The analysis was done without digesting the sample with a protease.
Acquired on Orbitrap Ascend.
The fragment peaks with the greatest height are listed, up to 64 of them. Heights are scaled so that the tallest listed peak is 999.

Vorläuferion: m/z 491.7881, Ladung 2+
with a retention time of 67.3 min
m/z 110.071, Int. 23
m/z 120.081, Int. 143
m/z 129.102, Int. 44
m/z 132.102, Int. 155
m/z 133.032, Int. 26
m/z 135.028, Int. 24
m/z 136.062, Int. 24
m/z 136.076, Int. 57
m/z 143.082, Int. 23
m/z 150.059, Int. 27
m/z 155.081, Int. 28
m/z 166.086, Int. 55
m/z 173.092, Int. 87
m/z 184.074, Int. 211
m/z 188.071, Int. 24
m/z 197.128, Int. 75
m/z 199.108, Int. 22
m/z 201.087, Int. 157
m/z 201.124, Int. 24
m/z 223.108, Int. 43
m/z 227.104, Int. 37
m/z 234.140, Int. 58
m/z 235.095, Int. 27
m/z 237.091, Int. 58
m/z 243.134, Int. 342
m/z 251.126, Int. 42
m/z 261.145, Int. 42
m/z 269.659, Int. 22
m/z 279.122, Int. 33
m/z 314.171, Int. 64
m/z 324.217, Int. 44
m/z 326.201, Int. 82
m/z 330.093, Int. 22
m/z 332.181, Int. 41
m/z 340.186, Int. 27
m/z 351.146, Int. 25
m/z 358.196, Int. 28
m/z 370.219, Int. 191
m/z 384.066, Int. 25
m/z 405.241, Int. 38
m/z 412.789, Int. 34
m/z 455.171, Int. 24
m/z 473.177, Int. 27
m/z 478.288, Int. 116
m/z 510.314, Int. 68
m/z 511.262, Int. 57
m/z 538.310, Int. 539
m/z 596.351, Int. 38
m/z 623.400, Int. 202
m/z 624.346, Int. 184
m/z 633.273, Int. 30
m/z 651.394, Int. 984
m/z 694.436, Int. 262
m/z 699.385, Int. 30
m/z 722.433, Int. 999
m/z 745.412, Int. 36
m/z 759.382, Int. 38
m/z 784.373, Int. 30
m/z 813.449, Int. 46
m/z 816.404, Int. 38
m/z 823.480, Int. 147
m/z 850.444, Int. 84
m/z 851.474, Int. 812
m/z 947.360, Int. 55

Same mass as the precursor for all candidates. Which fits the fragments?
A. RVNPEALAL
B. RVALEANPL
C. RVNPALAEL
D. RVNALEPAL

Final answer: C, RVNPALAEL. Count the b and y ions that match: 4 for A, 2 for B, 11 for C and 3 for D.

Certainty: confident
Fragment matches: 132.10 y1, 173.09 internal-AE-CO, 201.09 internal-AE, 234.14 b4^2, 243.13 y2-H2O, 261.15 y2, 269.66 b5^2, 314.17 y3-H2O, 326.20 b6^2, 332.18 y3, 370.22 b3, 510.31 a5, 538.31 b5, 623.40 a6, 651.39 b6, 694.44 a7, 722.43 b7, 823.48 a8, 851.47 b8